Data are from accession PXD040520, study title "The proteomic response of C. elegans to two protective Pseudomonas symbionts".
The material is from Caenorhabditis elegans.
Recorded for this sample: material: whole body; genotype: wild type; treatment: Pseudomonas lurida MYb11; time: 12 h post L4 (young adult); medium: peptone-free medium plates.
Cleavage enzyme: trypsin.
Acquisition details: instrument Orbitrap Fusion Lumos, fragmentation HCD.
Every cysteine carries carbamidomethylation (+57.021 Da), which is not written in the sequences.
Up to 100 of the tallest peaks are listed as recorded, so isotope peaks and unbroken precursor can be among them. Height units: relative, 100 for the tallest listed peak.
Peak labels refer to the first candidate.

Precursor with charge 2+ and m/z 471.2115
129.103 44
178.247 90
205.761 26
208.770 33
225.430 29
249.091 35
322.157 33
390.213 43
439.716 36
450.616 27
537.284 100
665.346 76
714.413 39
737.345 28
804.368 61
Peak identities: {"249.091": "a2", "390.213": "y3", "537.284": "y4", "665.346": "y5"}
Peptide: M[Oxidation]EQFTNR
Conf.: near certain
Elemental formula: C38H60N12O14S | Theoretical neutral mass: 940.4073 Da | Backbone bonds with an ion: 3 of 6 | From protein: phosphoglucomutase (alpha-D-glucose-1,6-bisphosphate-dependent) (pgm-1, Q21742) | Observed mass: 940.408 Da | Order not shown by the fragments: M1-E2, T5-R7